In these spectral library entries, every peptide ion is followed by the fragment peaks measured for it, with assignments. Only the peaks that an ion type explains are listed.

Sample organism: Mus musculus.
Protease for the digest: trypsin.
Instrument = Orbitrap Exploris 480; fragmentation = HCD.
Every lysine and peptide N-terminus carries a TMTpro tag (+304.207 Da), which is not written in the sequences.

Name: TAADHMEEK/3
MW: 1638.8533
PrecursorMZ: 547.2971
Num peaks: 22
225.100 3 int. DH-28
253.096 3 int. DH
269.109 3 int. HM
305.216 7 tag ion
391.713 3 b_5-18^2+
400.718 24 b_5^2+
406.265 4 b_1
451.324 16 y_1
466.239 3 b_6^2+
477.303 10 b_2
489.260 3 y_5^2+
530.762 6 b_7^2+
562.358 3 y_2-18
580.368 18 y_2
595.282 2 b_8^2+
663.369 100 b_4
691.401 5 y_3-18
709.411 25 y_3
772.434 4 a_5
800.429 7 b_5
822.435 2 y_4-18
840.453 15 y_4
Confidence: 99%

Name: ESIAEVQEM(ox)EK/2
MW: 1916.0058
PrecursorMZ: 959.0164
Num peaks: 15
305.217 35 tag ion
434.261 26 b_1
451.325 57 y_1
521.295 43 b_2
580.368 29 y_2
634.379 24 b_3
663.407 39 y_3-64
705.418 31 b_4
834.463 100 b_5
920.511 30 y_5-64
927.025 19 precursor-64^2+
933.532 49 b_6
1019.577 17 y_6-64
1020.582 21 y_6-64 isotope
1061.590 24 b_7
Confidence: 99%